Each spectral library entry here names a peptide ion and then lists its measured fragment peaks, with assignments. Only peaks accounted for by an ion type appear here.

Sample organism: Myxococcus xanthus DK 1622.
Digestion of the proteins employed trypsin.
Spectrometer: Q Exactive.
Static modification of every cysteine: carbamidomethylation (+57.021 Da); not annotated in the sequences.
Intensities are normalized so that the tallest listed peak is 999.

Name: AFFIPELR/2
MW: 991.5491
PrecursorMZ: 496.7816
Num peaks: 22
70.066 120 imm. P
84.045 14 imm. E-H2O
86.097 483 imm. L/I
102.055 26 imm. E
120.081 999 imm. F
158.093 11 y(1)-NH3
175.119 134 y(1)
191.118 547 a(2)
219.113 382 b(2)
227.102 43 int. PE
233.165 130 int. FI-CO
257.653 49 y(4)++
261.159 12 int. FI
267.149 35 int. FF-CO
271.178 22 y(2)-NH3
288.203 234 y(2)
295.144 11 int. FF
340.186 13 int. IPE
366.181 135 b(3)
514.299 542 y(4)
627.383 136 y(5)
774.451 286 y(6)
Estimated confidence: 99%

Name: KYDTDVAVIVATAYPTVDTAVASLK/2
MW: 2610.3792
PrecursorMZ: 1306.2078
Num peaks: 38
260.196 68 y(2)
347.231 193 y(3)
407.194 150 b(3)
413.202 124 int. PTVD
418.265 229 y(4)
431.177 108 int. DTDV
490.228 63 b(4)-H2O
517.335 145 y(5)
585.288 59 int. PTVDTA
588.372 128 y(6)
605.257 119 b(5)-H2O
623.265 384 b(5)
689.417 322 y(7)
722.336 395 b(6)
765.373 64 a(7)
775.365 59 b(7)-H2O
793.375 491 b(7)
804.447 137 y(8)
874.430 117 b(8)-H2O
892.442 964 b(8)
903.523 73 y(9)
1005.524 786 b(9)
1101.617 999 y(11)
1104.593 542 b(10)
1175.628 280 b(11)
1264.681 596 y(12)
1276.677 151 b(12)
1329.696 153 b(13)-H2O
1335.716 413 y(13)
1347.718 153 b(13)
1348.715 156 b(13) isotope
1436.770 537 y(14)
1489.787 54 y(15)-H2O
1507.800 816 y(15)
1510.782 293 b(14)
1606.873 662 y(16)
1719.953 655 y(17)
1890.060 271 y(19)
Estimated confidence: 90%

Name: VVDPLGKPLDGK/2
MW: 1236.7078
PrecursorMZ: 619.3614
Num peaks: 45
86.097 193 imm. L/I
129.102 160 y(1)-H2O
130.086 39 y(1)-NH3
147.113 48 y(1)
171.149 948 a(2)
183.149 206 int. PL-CO
185.092 81 int. DP-CO
186.124 130 y(2)-H2O
187.107 35 y(2)-NH3
199.144 482 b(2)
204.134 433 y(2)
211.145 134 int. PL
213.087 92 int. DP
215.104 35 int. VD
268.166 30 int. PLG
299.208 24 int. LGK
301.152 12 y(3)-H2O
312.155 11 int. VDP
314.171 272 b(3)
319.161 74 y(3)
326.171 122 int. DPL
383.192 69 int. DPLG
396.261 115 int. PLGK
411.224 36 b(4)
414.253 52 y(8)++
453.775 64 y(9)-H2O++
462.779 999 y(9)++
496.309 18 a(5)
511.288 218 y(5)-H2O
520.293 385 y(10)++
524.307 11 b(5)
529.298 481 y(5)
569.827 59 y(11)++
606.398 21 int. PLGKPL
657.395 55 y(6)
696.407 38 y(7)-H2O
714.415 420 y(7)
809.481 23 y(8)-H2O
827.500 148 y(8)
906.546 38 y(9)-H2O
924.551 547 y(9)
1021.564 36 y(10)-H2O
1034.592 45 b(10)
1039.580 266 y(10)
1138.637 21 y(11)
Estimated confidence: 99%

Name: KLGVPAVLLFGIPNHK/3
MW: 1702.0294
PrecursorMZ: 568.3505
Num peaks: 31
120.081 676 imm. F
129.102 252 y(1)-H2O
141.102 129 b(3)-H2O++
143.118 82 int. LG-CO
147.113 44 y(1)
169.097 106 int. PA
171.113 60 int. LG
205.097 43 int. FG
266.161 100 y(2)-H2O
268.166 184 int. VPA
284.172 163 y(2)
318.181 44 int. LFG
349.161 123 int. PNH
381.250 119 b(4)-NH3
398.277 106 b(4)
406.725 41 y(7)++
477.256 71 y(4)-H2O
478.241 148 y(4)-NH3
494.334 38 int. PAVLL
495.268 650 y(4)
566.366 185 b(6)
608.352 49 y(5)
637.438 61 a(7)
665.435 365 b(7)
778.518 365 b(8)
812.440 350 y(7)
891.604 105 b(9)
908.498 999 y(8)-NH3
925.527 135 y(8)
1038.610 42 y(9)
1095.691 49 b(11)
Estimated confidence: 99%

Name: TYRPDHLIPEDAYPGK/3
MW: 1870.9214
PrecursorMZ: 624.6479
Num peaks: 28
129.103 176 y(1)-H2O
130.087 80 y(1)-NH3
136.076 174 imm. Y
147.113 139 y(1)
199.108 67 int. PE-CO
204.135 103 y(2)
227.103 99 int. PE
301.187 717 y(3)
342.130 231 int. PED
376.678 58 b(6)-H2O++
385.683 999 b(6)++
413.166 231 int. PEDA
421.218 60 b(3)
433.219 62 b(7)-H2O++
438.709 273 y(8)++
442.225 489 b(7)++
464.251 88 y(4)
498.768 96 b(8)++
535.291 113 y(5)
576.229 183 int. PEDAY
633.299 279 b(5)
650.314 121 y(6)
752.344 65 b(6)-H2O
770.358 468 b(6)
876.409 524 y(8)
883.441 174 b(7)
968.528 91 a(8)
996.525 200 b(8)
Estimated confidence: 99%

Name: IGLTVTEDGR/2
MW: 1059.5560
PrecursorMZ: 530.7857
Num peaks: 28
74.061 32 imm. T
84.045 44 imm. E-H2O
86.097 999 imm. L/I
102.056 44 imm. E
112.087 32 imm. R-NH3
143.118 44 a(2)
158.092 51 y(1)-NH3
171.113 123 b(2)
173.129 57 int. TV-CO
175.119 118 y(1)
187.144 43 int. LT-CO
201.123 50 int. TV
215.116 23 y(2)-NH3
215.140 47 int. LT
232.141 195 y(2)
254.150 41 int. GLT-H2O
272.161 49 int. GLT
284.197 43 b(3)
347.169 44 y(3)
367.238 41 b(4)-H2O
465.243 21 y(9)-H2O++
476.212 39 y(4)
577.258 230 y(5)
676.326 165 y(6)
777.374 257 y(7)
890.456 36 y(8)
929.469 25 y(9)-H2O
947.479 150 y(9)
Estimated confidence: 99%